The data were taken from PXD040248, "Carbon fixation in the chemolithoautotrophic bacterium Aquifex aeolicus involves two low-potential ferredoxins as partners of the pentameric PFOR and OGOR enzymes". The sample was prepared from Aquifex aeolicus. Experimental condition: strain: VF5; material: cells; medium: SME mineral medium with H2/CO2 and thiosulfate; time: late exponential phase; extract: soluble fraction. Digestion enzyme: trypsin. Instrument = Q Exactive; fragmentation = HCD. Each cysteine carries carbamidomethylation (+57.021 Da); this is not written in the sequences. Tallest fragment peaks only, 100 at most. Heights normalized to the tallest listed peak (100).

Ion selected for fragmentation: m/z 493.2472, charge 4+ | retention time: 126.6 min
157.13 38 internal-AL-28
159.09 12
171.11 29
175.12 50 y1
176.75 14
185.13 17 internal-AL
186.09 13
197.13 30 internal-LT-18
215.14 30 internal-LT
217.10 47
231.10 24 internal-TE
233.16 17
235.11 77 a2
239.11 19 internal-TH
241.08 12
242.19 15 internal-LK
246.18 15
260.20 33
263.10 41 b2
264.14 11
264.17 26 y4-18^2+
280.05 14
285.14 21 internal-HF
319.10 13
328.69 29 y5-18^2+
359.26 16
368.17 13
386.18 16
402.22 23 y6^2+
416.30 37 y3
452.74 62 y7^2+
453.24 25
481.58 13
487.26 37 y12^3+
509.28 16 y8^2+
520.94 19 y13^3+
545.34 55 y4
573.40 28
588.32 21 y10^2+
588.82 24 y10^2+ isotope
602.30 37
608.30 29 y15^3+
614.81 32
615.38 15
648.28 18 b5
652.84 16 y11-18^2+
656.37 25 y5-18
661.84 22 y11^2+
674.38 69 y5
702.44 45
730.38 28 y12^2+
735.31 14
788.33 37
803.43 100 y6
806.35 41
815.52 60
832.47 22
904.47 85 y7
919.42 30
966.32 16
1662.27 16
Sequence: FDFTHFSALTEEELKR
Match confidence: 99%
Modified residues: none | Chemical formula: C90H132N22O28 | Monoisotopic mass: 1968.9581 Da | Error: +0.8 ppm | Cleavages seen: 13 of 15 | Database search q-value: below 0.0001 | Source protein: Alanine--tRNA ligase (alaS, O67323) | Protein's organism: Aquifex aeolicus | Measured neutral mass: 1968.960 Da | Order not fixed by the main ion series: S7-A8, L14-K15